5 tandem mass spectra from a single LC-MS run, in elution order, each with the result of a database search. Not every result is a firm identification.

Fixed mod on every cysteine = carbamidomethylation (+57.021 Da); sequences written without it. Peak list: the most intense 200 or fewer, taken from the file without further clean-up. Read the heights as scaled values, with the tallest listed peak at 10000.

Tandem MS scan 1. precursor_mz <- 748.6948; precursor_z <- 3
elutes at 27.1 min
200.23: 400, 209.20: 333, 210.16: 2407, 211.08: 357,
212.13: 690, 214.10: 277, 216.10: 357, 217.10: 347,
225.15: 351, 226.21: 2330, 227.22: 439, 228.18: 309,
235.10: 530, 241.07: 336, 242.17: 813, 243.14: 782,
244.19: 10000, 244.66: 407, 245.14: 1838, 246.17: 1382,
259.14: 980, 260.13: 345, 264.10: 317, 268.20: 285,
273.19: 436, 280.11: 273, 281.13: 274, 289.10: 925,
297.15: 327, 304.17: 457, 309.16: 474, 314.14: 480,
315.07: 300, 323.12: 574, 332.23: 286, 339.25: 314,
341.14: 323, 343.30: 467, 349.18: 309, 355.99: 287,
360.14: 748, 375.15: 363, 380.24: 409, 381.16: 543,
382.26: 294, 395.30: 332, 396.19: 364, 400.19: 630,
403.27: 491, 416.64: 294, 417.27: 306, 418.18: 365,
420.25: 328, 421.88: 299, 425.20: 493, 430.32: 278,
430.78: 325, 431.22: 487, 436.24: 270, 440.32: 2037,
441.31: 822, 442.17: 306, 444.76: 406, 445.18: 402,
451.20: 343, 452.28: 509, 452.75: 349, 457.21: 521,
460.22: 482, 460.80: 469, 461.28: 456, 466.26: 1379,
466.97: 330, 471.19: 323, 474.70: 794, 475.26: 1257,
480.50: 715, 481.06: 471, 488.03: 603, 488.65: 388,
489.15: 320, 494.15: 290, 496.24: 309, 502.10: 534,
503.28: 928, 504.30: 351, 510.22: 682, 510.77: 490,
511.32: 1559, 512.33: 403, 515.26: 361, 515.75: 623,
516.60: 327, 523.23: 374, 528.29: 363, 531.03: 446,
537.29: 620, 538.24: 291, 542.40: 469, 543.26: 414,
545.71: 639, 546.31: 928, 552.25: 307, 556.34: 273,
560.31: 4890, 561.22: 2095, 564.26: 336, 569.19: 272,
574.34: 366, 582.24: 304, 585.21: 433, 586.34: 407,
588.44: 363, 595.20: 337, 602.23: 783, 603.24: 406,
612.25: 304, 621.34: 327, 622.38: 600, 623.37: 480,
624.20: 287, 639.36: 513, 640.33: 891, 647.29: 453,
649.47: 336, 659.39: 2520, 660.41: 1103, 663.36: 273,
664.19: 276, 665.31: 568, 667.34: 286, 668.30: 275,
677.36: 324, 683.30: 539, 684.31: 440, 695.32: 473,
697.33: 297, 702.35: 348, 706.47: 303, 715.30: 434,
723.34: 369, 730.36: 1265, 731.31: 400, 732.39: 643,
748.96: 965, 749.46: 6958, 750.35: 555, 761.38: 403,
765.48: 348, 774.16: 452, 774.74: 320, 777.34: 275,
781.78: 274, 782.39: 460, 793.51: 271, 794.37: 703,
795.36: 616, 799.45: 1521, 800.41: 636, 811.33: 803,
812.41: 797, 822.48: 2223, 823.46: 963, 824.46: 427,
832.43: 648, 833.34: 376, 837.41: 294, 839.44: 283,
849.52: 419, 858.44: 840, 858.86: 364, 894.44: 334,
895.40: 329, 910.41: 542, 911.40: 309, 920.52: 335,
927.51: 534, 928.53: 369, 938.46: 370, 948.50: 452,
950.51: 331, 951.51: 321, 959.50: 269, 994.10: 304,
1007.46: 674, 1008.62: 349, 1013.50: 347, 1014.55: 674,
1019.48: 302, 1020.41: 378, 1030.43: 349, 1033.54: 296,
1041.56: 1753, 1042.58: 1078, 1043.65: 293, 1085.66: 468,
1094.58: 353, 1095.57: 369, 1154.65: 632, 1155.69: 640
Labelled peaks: 244.19 (y2) | 343.30 (y3) | 440.32 (y4) | 511.32 (y5) | 799.45 (y7) | 927.51 (y8) | 1041.56 (y9) | 1154.65 (y10) | 259.14 (b2) | 503.28 (b4) | 640.33 (b5) | 697.33 (b6) | 811.33 (b7) | 1019.48 (b9) | 659.39 (b12++) | 226.21 (y2-H2O) | 242.17 (b2-NH3) | 858.44 (b15-H2O++) | 441.31 (y4 13C) | 504.30 (b4 13C) | 512.33 (y5 13C) | 800.41 (y7 13C) | 928.53 (y8 13C) | 1042.58 (y9 13C)
Best candidate: (carb)-QSPFHGNHAAINQCQAPVPK
Match confidence: 90%
Mods: carbamylation on the N-terminus
Theoretical neutral mass: 2243.0654 Da
Error: -1.3 ppm
Order not shown by the fragments: Q1-S2, P3-F4, H8-A9, C14-Q15, P19-K20

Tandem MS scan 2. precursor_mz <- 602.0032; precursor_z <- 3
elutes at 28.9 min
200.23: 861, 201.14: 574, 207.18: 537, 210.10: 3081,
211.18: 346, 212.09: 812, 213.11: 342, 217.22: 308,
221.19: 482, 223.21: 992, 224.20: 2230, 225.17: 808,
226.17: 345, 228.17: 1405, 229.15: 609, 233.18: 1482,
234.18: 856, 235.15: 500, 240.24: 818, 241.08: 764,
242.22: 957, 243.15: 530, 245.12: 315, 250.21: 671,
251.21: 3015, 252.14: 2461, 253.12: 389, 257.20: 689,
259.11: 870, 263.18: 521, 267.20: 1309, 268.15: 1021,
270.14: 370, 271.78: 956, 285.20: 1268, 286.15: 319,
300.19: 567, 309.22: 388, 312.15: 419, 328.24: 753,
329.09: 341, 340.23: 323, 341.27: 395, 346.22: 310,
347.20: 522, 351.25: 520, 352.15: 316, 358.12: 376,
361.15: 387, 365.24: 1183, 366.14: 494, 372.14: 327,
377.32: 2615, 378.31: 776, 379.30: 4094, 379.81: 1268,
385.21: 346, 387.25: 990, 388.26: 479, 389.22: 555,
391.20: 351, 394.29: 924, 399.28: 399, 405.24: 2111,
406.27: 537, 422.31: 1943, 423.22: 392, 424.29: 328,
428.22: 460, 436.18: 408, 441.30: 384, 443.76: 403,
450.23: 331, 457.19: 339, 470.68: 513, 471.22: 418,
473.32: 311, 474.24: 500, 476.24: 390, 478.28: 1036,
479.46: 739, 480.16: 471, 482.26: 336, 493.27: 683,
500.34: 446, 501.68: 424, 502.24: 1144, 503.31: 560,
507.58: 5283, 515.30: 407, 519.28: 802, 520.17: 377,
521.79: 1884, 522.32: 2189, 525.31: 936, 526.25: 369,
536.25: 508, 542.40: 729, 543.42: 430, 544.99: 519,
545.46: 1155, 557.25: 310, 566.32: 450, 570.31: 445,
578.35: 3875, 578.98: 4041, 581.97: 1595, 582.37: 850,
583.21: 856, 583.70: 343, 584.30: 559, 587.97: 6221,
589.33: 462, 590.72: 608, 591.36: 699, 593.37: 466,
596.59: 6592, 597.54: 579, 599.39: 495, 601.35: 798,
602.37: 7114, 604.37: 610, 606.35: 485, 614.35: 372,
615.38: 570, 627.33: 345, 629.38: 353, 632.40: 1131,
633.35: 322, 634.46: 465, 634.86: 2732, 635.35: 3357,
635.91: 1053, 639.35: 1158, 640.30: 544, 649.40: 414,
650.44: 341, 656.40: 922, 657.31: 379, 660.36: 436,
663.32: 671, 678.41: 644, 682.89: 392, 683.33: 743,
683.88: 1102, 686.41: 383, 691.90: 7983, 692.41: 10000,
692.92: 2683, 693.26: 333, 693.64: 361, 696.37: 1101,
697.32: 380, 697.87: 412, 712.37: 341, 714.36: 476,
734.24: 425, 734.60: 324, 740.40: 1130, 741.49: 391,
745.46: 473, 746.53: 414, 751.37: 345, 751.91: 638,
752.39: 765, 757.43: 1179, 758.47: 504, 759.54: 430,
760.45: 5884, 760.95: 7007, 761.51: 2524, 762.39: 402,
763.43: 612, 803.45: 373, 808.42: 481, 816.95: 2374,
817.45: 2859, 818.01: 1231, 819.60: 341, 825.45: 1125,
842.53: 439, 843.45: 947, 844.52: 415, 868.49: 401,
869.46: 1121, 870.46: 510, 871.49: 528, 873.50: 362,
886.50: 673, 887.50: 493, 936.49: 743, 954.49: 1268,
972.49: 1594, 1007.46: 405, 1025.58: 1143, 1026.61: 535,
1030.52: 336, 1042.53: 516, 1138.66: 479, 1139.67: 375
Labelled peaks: 223.21 (y4++) | 542.40 (y5) | 271.78 (y5++) | 599.39 (y6) | 656.40 (y7) | 757.43 (y8) | 379.30 (y8++) | 886.50 (y9) | 1042.53 (y11) | 521.79 (y11++) | 578.35 (y12++) | 635.35 (y13++) | 691.90 (y14++) | 760.45 (y15++) | 507.58 (y15+++) | 817.45 (y16++) | 285.20 (b2) | 422.31 (b3) | 536.25 (b4) | 649.40 (b5) | 525.31 (y5-NH3) | 582.37 (y6-NH3) | 639.35 (y7-NH3) | 267.20 (b2-H2O) | 405.24 (b3-NH3) | 519.28 (b4-NH3) | 394.29 (a3) | 406.27 (b3-NH3 13C) | 423.22 (b3 13C) | 520.17 (b4-NH3 13C) | 526.25 (y5-NH3 13C) | 640.30 (y7-NH3 13C) | 657.31 (y7 13C) | 758.47 (y8 13C) | 887.50 (y9 13C)
Best candidate: (carb)-KLHNILGVETGGPGGRR
Match confidence: 90%
Mods: carbamylation on the N-terminus
Theoretical neutral mass: 1802.9864 Da
Error: +0.8 ppm
Order not shown by the fragments: G7-V8, G14-R17

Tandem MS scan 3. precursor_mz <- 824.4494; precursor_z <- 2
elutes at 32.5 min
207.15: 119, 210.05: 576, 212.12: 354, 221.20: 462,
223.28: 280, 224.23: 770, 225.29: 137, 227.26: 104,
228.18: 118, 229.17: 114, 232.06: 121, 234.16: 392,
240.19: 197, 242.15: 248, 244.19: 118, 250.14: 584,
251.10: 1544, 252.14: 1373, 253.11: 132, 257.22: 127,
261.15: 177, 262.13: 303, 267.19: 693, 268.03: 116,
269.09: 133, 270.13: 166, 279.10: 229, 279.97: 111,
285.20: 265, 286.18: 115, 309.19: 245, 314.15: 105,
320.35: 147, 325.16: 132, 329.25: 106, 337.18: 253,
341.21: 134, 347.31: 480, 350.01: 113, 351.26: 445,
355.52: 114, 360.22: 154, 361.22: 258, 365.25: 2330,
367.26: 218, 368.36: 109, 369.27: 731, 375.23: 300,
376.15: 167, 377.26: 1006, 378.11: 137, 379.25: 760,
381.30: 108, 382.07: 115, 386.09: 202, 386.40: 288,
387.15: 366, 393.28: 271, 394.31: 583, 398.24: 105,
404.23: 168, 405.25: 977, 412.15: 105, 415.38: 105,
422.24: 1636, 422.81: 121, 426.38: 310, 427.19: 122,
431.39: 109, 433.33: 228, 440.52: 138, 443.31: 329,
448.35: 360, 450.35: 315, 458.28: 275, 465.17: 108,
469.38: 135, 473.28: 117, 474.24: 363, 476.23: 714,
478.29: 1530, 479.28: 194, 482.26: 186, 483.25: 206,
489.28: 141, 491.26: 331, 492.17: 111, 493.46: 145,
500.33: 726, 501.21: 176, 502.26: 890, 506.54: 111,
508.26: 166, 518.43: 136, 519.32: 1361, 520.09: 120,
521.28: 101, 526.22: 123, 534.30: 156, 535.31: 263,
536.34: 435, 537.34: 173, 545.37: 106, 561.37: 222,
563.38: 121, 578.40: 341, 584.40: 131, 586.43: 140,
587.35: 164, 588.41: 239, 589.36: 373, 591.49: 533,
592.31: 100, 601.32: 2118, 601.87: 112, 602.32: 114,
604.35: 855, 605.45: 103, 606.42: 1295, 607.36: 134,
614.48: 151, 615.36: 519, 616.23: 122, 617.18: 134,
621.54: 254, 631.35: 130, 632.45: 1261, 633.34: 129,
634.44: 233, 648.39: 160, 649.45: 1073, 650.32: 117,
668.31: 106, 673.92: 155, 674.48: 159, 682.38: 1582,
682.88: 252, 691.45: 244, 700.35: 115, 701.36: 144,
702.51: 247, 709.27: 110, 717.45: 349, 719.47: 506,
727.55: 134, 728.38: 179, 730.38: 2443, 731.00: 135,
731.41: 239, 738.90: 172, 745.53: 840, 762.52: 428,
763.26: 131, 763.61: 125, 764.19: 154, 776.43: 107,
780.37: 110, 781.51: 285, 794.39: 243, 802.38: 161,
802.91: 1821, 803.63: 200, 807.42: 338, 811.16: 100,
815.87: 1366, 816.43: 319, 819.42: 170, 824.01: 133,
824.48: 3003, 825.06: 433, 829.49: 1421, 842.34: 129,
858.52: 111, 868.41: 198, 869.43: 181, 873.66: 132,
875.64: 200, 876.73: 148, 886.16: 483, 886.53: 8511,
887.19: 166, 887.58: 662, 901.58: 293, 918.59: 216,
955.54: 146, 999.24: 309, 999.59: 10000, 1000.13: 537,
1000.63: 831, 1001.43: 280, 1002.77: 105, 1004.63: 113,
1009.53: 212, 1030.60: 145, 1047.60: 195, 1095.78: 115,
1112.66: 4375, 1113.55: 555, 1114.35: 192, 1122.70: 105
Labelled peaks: 386.40 (y4) | 443.31 (y5) | 500.33 (y6) | 601.32 (y7) | 730.38 (y8) | 829.49 (y9) | 886.53 (y10) | 999.59 (y11) | 1112.66 (y12) | 682.38 (y14++) | 285.20 (b2) | 422.24 (b3) | 536.34 (b4) | 649.45 (b5) | 762.52 (b6) | 918.59 (b8) | 369.27 (y4-NH3) | 483.25 (y6-NH3) | 267.19 (b2-H2O) | 405.25 (b3-NH3) | 519.32 (b4-NH3) | 632.45 (b5-NH3) | 745.53 (b6-NH3) | 901.58 (b8-NH3) | 394.31 (a3) | 501.21 (y6 13C) | 537.34 (b4 13C) | 633.34 (b5-NH3 13C) | 650.32 (b5 13C) | 1113.55 (y12 13C)
Best candidate: (carb)-KLHNILGVETGGPGGR
Match confidence: 85%
Mods: carbamylation on the N-terminus
Theoretical neutral mass: 1646.8853 Da
Error: -0.6 ppm
Order not shown by the fragments: K1-L2, P13-R16

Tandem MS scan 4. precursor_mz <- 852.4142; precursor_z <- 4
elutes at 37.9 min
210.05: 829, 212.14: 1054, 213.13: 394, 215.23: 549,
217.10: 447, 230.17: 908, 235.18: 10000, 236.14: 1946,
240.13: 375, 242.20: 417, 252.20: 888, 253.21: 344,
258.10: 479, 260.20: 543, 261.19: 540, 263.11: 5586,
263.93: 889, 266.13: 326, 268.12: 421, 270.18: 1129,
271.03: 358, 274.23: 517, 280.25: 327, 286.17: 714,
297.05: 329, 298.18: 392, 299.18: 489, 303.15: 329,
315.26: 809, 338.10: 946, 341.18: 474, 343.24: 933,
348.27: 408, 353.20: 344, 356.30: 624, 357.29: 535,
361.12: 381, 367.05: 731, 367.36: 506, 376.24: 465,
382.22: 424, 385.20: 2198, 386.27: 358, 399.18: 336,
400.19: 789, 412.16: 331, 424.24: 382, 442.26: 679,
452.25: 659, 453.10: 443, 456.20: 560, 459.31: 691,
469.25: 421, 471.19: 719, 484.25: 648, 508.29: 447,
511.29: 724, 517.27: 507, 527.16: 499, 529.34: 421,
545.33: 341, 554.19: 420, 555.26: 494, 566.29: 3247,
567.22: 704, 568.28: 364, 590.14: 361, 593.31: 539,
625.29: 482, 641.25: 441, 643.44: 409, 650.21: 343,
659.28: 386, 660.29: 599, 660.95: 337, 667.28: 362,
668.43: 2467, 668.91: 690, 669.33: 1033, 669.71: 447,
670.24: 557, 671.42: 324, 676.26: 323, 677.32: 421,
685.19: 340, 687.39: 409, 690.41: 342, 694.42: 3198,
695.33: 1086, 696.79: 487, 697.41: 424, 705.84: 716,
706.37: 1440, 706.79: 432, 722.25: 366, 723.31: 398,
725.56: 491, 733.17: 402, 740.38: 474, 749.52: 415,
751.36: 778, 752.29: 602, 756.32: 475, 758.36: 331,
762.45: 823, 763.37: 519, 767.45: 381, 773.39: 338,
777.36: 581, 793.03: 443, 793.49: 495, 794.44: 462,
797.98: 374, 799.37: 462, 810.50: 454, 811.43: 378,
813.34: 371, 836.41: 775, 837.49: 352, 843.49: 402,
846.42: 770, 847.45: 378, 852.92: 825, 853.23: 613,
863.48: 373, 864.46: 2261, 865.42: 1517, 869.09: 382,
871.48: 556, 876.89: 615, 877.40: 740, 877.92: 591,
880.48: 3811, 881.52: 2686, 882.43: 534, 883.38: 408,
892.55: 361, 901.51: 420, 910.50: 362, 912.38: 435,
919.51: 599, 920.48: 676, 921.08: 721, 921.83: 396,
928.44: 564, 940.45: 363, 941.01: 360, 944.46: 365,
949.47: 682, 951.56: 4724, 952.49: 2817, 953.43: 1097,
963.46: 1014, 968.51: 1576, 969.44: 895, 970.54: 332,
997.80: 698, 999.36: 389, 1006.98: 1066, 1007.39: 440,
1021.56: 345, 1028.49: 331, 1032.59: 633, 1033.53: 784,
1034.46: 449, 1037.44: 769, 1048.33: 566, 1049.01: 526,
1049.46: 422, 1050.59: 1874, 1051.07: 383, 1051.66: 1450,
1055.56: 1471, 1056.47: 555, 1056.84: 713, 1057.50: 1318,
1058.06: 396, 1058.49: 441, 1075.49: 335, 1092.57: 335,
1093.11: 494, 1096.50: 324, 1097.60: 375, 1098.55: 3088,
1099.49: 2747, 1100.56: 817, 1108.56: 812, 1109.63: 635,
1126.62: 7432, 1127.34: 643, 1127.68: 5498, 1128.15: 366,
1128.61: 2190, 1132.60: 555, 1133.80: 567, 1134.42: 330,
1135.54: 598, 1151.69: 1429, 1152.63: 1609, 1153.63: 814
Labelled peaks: 338.10 (y2) | 452.25 (y3) | 566.29 (y4) | 694.42 (y5) | 880.48 (y6) | 951.56 (y7) | 1050.59 (y8) | 1151.69 (y9) | 762.45 (y12++) | 1006.98 (y18++) | 1057.50 (y19++) | 263.11 (b2) | 376.24 (b3) | 690.41 (b6) | 968.51 (b8) | 1055.56 (b9) | 1126.62 (b10) | 1108.56 (b10-H2O) | 235.18 (a2) | 567.22 (y4 13C) | 695.33 (y5 13C) | 881.52 (y6 13C) | 952.49 (y7 13C) | 969.44 (b8 13C) | 1056.47 (b9 13C) | 1109.63 (b10-H2O 13C)
Best candidate: YVLTGRYDSAPATDGSGTALGW(ox)TVAWKNNYR
Match confidence: 65%

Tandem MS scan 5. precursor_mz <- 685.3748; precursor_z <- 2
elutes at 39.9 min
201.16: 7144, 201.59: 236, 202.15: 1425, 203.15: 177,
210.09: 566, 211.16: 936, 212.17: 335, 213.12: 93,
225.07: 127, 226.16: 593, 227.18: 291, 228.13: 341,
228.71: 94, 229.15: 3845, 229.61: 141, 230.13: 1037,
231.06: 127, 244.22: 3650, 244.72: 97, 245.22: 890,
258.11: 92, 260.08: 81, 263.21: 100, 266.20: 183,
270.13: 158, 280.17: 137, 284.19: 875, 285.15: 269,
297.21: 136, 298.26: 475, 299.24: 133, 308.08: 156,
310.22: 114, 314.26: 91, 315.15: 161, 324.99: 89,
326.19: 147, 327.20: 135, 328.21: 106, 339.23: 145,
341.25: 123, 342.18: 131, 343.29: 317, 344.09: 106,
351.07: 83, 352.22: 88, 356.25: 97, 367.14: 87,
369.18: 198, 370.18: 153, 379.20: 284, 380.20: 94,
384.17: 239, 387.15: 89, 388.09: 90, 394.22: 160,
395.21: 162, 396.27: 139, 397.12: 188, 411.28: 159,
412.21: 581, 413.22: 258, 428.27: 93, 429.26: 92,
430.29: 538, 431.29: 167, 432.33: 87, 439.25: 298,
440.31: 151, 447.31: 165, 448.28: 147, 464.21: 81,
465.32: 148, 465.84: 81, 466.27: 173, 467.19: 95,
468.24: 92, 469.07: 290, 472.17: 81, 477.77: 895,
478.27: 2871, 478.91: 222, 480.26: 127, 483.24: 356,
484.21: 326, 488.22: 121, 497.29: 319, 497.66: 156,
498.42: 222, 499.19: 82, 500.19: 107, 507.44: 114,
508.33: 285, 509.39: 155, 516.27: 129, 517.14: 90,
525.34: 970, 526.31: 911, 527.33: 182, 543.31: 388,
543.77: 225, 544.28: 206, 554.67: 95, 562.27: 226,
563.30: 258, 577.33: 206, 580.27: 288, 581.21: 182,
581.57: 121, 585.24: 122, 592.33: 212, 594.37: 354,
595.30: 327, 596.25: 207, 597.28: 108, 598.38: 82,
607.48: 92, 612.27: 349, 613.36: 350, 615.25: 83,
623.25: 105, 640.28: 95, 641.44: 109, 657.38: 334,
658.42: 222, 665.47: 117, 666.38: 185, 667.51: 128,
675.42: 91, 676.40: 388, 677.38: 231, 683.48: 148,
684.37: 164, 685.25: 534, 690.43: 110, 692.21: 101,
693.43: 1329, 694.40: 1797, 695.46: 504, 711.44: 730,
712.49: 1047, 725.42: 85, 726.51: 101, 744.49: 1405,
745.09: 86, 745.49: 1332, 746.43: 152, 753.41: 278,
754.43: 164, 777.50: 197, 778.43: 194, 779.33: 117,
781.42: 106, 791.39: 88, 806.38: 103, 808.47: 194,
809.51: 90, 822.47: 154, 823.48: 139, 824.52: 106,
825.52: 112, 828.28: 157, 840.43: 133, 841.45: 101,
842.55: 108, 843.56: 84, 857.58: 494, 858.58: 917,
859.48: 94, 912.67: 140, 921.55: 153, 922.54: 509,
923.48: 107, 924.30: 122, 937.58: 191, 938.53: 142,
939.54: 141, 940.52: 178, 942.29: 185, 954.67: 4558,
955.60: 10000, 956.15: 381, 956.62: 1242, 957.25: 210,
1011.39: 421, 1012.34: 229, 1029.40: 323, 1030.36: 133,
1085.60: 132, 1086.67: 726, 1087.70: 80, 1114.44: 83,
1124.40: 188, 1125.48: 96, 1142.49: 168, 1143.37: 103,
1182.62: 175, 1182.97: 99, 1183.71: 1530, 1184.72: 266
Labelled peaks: 244.22 (y2) | 343.29 (y3) | 430.29 (y4) | 745.49 (y7) | 858.58 (y8) | 955.60 (y9) | 478.27 (y9++) | 1086.67 (y10) | 1183.71 (y11) | 284.19 (b3) | 712.49 (b7) | 226.16 (y2-H2O) | 525.34 (y5-H2O) | 694.40 (b7-H2O) | 922.54 (b9-H2O) | 676.40 (parent-H2O++) | 431.29 (y4 13C) | 695.46 (b7-H2O 13C) | 746.43 (y7 13C) | 859.48 (y8 13C) | 1087.70 (y10 13C) | 1184.72 (y11 13C)
Best candidate: SVPMPLSN(deam)ISVPK
Match confidence: 95%
Mods: deamidation on N8
Theoretical neutral mass: 1368.7323 Da
Error: +2.0 ppm
Order not shown by the fragments: S1-V2, N8-I9, P12-K13

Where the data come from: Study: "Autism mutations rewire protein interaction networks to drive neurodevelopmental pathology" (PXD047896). Biological source: Homo sapiens. The sample: method: Orbitrap Fusion Lumos, label-free. The protease here was trypsin. Fragmentation = HCD. MS2 resolution: low (0.5 m/z tolerance).